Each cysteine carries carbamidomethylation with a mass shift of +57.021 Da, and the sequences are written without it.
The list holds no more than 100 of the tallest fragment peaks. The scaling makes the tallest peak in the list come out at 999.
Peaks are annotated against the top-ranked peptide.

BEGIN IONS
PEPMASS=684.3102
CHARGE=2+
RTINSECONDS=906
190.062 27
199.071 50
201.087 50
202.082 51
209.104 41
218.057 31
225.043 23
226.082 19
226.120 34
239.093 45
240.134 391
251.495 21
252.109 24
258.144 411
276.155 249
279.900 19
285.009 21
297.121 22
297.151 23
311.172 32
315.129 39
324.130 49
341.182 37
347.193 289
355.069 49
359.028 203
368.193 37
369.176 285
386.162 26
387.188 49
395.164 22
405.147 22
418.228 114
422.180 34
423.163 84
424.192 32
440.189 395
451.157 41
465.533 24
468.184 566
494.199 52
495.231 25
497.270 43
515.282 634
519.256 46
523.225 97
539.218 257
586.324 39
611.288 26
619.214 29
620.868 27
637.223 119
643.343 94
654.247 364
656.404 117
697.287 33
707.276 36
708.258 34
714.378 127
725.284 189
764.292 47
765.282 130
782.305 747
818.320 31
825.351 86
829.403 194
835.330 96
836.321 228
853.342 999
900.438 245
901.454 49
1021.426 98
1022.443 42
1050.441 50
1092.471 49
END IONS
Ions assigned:
276.155: y2
347.193: y3
418.228: y4
515.282: y5
586.324: y6
643.343: y7
714.378: y8
829.403: y9
900.438: y10
519.256: y11++
468.184: b4
539.218: b5
654.247: b6
725.284: b7
782.305: b8
853.342: b9
1021.426: b11
1092.471: b12
258.144: y2-H2O
497.270: y5-H2O
199.071: b2-H2O
451.157: b4-NH3
637.223: b6-NH3
707.276: b7-H2O
708.258: b7-NH3
764.292: b8-H2O
765.282: b8-NH3
835.330: b9-H2O
836.321: b9-NH3
440.189: a4
697.287: a7
825.351: a9
201.087: int AE
202.082: int SN
209.104: int HA
226.120: int GAP
240.134: int APA
252.109: int NH
311.172: int APAA
315.129: int ADAG
324.130: int HAD
369.176: int PAAE
395.164: int HADA
Proposed peptide: [Acetyl]-SSNHADAGAPAAEK - 0.99
PTMs: acetylation on the N-terminus; Chemical formula: C55H86N18O23; Matched intensity: 85%; Source protein: aspartate--tRNA ligase (LMXM_29_0460, E9B0H1); Protein positions: 2-15

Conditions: Taxonomy: Leishmania mexicana MHOM/GT/2001/U1103. Recorded for this sample: strain: MHOM/GT/2001/U1103 Cas9 T7; material: flagellar skeletons (axonemes) of promastigotes; genotype: parental (Cas9 T7); extract: detergent- and salt-insoluble flagellar skeleton fraction. Digest: trypsin. Instrument: Q Exactive, HCD.